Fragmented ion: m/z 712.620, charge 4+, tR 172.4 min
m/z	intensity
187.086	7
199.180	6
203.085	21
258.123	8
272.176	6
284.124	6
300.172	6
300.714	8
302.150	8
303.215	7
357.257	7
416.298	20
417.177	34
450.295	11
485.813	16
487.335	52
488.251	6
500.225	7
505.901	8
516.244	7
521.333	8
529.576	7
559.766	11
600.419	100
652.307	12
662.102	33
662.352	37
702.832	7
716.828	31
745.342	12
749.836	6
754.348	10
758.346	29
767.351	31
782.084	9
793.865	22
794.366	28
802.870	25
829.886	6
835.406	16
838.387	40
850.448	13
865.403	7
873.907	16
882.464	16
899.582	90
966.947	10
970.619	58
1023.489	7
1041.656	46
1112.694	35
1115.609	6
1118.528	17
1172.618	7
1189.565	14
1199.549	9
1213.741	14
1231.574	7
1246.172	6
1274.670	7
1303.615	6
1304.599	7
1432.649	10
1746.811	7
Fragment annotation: {"y5": 600.419, "y7": 899.582, "y8": 970.619, "y4": 487.335, "y9": 1041.656, "y24++++ 13C": 662.352, "y10": 1112.694, "int(PGFD)": 417.177, "y24++++": 662.102, "b2": 203.085, "y3": 416.298, "y24+++": 882.464, "y8++": 485.813, "y11": 1213.741, "y7++": 450.295, "y21+++": 782.084, "y5++": 300.714, "int(AW)": 258.123, "int(PGF)": 302.150, "y9++": 521.333, "y2": 303.215, "int(PGFDV)": 516.244, "y21++": 1172.618, "y6++": 357.257, "y23++": 1274.670, "int(PAD)": 284.124, "int(WL-CO)": 272.176, "int(WL)": 300.172}
Assignment: AMPGFDVYRPADANETAAAWLLALKR (99%)
Formula: C129H199N35O36S
Theoretical neutral mass: 2846.4538 Da
Share of listed intensity explained: 59%
Source protein: Transketolase (tkt, Q8KBB9)
Position in protein: 501-526
Protein's organism: Chlorobaculum tepidum
Residues the ladder does not order: A1-M2, G4-F5, D6-E15, K25-R26

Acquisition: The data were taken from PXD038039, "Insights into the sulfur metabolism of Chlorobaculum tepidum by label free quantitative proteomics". The sample was taken from Chlorobaculum tepidum TLS. Experimental condition: material: whole cell lysate; time: 40 hours post incubation. Enzyme: trypsin. MS/MS fragmentation: HCD.